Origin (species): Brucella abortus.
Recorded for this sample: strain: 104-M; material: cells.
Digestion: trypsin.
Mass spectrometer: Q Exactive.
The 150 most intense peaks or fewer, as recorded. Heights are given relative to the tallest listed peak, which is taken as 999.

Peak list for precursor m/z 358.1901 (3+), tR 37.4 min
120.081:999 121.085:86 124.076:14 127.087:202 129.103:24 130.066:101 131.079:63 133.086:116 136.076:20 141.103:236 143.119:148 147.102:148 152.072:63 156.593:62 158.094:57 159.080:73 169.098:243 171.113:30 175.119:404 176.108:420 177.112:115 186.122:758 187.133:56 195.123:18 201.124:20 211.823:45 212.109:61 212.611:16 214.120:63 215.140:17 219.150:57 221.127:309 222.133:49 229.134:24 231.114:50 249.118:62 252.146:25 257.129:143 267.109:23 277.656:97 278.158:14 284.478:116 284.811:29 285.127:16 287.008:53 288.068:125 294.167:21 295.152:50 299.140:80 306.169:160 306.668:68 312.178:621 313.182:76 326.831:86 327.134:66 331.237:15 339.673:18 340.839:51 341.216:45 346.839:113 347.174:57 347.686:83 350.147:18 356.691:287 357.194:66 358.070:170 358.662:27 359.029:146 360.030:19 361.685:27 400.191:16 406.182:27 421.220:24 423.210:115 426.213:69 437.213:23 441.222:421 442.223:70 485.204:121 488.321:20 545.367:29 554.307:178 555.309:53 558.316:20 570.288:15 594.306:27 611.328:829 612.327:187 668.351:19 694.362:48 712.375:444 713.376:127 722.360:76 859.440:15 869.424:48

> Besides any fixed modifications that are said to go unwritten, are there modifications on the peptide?
No reportable modification.

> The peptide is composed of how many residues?
Residue count: 9.

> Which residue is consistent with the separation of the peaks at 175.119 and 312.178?
Delta = 137.059; match: histidine (H) (residue mass 137.059).

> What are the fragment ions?
  175.119 y1
  312.178 y2
  156.593 y2(2+)
  441.222 y3
  554.307 y4
  277.656 y4(2+)
  611.328 y5
  306.169 y5(2+)
  712.375 y6
  859.440 y7
  214.120 b2
  158.094 y1-NH3
  294.167 y2-H2O
  295.152 y2-NH3
  423.210 y3-H2O
  212.109 y3-H2O(2+)
  594.306 y5-NH3
  694.362 y6-H2O
  347.686 y6-H2O(2+)
  421.220 y7-H2O(2+)
  186.122 a2
  143.119 GL-CO internal
  171.113 GL internal
  267.109 EH internal
  437.213 GLEH internal
  120.081 imm(F)
  121.085 imm(F)+i
  212.611 y3-H2O(2+)+i
  278.158 y4(2+)+i
  306.668 y5(2+)+i
  313.182 y2+i
  442.223 y3+i
  555.309 y4+i
  612.327 y5+i
  713.376 y6+i

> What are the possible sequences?
NVFTGLEHR - 99%

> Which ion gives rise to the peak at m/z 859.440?
The ion observed at m/z 859.440 is y7. It represents the last 7 residues (FTGLEHR), charge 1+.